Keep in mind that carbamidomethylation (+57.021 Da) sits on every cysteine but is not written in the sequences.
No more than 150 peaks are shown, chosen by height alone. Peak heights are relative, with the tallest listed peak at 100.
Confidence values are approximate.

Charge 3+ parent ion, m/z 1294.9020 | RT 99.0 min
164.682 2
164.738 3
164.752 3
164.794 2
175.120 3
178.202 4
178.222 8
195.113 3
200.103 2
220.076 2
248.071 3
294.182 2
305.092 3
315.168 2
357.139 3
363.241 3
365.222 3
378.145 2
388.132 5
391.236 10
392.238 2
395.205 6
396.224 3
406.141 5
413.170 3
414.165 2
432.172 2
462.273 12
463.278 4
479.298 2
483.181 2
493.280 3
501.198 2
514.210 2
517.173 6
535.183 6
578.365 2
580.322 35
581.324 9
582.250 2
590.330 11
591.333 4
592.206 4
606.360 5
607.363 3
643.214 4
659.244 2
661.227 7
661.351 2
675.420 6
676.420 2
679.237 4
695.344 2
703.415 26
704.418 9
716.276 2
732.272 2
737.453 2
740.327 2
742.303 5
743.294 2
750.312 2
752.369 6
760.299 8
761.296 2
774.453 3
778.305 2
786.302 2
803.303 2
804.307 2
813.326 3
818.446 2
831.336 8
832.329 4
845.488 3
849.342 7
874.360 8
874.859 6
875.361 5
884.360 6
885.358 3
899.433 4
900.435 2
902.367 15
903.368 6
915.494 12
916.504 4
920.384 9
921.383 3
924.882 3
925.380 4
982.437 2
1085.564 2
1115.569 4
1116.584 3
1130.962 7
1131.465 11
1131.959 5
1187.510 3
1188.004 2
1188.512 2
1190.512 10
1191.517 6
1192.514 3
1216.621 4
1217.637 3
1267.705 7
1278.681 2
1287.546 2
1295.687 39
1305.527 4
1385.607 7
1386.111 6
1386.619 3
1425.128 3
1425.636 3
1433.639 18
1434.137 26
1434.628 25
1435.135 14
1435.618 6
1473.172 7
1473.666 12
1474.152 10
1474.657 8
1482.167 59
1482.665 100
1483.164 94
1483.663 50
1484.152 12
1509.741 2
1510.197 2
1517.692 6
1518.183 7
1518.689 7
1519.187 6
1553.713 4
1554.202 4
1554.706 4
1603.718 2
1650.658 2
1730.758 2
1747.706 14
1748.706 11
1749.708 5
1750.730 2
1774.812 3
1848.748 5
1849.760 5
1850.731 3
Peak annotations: 175.120 is y1, 195.113 is int PP, 200.103 is int AQ, 220.076 is a2, 248.071 is b2, 294.182 is int PPV, 305.092 is b3, 315.168 is int GSVA, 365.222 is int PPVA, 378.145 is a4, 388.132 is b4-H2O, 391.236 is int PPPV, 392.238 is int PPPV isotope, 395.205 is y3, 396.224 is int PVAQ, 406.141 is b4, 413.170 is int PDAE, 462.273 is int PPPVA, 463.278 is int PPPVA isotope, 493.280 is int PPVAQ, 517.173 is b5-H2O, 535.183 is b5, 580.322 is y5, 581.324 is y5 isotope, 590.330 is int PPPVAQ, 591.333 is int PPPVAQ isotope, 592.206 is b6, 606.360 is int PPVAQL, 607.363 is int PPVAQL isotope, 661.227 is b7-H2O, 679.237 is b7, 695.344 is y6, 750.312 is a8, 752.369 is y7, 760.299 is b8-H2O, 761.296 is b8-H2O isotope, 778.305 is b8, 831.336 is b9-H2O, 849.342 is b9, 874.360 is y15 2+, 874.859 is y15 2+ isotope, 875.361 is y15 2+ 2nd isotope, 899.433 is y8, 900.435 is y8 isotope, 902.367 is b10-H2O, 903.368 is b10-H2O isotope, 920.384 is b10, 921.383 is b10 isotope, 924.882 is y16 2+, 925.380 is y16 2+ isotope, 1130.962 is y20 2+, 1131.465 is y20 2+ isotope, 1131.959 is y20 2+ 2nd isotope, 1187.510 is y21 2+, 1188.004 is y21 2+ isotope, 1188.512 is y21 2+ 2nd isotope, 1190.512 is y10, 1191.517 is y10 isotope, 1192.514 is y10 2nd isotope, 1305.527 is y11, 1425.128 is y26-NH3 2+, 1425.636 is y26-NH3 2+ isotope, 1433.639 is y26 2+, 1434.137 is y26 2+ isotope, 1434.628 is y26 2+ 2nd isotope, 1435.135 is y26 2+ 3rd isotope, 1473.172 is y27-H2O 2+, 1473.666 is y27-H2O 2+ isotope, 1482.167 is y27 2+, 1482.665 is y27 2+ isotope, 1483.164 is y27 2+ 2nd isotope, 1483.663 is y27 2+ 3rd isotope, 1517.692 is y28 2+, 1518.183 is y28 2+ isotope, 1518.689 is y28 2+ 2nd isotope, 1519.187 is y28 2+ 3rd isotope, 1650.658 is y14, 1730.758 is y33-NH3 2+, 1747.706 is y15, 1748.706 is y15 isotope, 1749.708 is y15 2nd isotope, 1848.748 is y16, 1849.760 is y16 isotope
Proposed peptides: {"CSGTEGSVAAPPPVAQLPDAETPSEEDCMFGN(deam)GKGYR": 0.99}
Molecular formula: C162H248N44O61S3
Calculated mass: 3881.6819 Da
Precursor error: +0.6 ppm
Share of listed intensity explained: 73%
Cleavages seen: 23 of 36
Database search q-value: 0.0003
Observed mass: 3881.684 Da
Order not shown by the fragments: C1-S2, P12-Q16, P18-E21, S24-E26, C28-M29, G33-K34, G35-Y36

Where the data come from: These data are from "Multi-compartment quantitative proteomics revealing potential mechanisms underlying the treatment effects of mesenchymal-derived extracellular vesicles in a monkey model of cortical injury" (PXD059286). The sample comes from Macaca mulatta. Experimental condition: material: depleted plasma; health: cortical injury of primary motor cortex; time: 14 days after injury (before second infusion). Digestion enzyme: trypsin. Fragmentation was carried out by HCD, with Orbitrap Fusion Lumos as the instrument.